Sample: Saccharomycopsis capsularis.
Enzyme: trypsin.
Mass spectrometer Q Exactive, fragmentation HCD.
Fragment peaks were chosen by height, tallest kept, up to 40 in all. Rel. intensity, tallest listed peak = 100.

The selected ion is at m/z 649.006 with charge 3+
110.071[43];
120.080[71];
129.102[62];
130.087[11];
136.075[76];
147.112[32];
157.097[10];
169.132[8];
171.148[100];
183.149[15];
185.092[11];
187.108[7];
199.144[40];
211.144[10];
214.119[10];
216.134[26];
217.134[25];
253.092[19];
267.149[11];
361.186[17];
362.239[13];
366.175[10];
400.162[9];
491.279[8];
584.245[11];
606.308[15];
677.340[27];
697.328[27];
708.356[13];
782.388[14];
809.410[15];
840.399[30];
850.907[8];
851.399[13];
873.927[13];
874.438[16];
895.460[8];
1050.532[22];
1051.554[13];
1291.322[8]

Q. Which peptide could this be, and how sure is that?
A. VVSPFHDIPLYADESKK, 99%

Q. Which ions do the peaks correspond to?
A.
- y1, 147.112
- y3, 362.239
- y4, 491.279
- y5, 606.308
- y6, 677.340
- y7, 840.399
- y9, 1050.532
- y12²⁺, 708.356
- y15²⁺, 873.927
- b2, 199.144
- b7, 782.388
- b8, 895.460
- y1-H2O, 129.102
- y1-NH3, 130.087
- a2, 171.148
- int SP-CO, 157.097
- int IP-CO, 183.149
- int SP, 185.092
- int VS, 187.108
- int IP, 211.144
- int SK, 216.134
- int HD, 253.092
- int HDI, 366.175
- Imm-H, 110.071
- Imm-F, 120.080
- Imm-Y, 136.075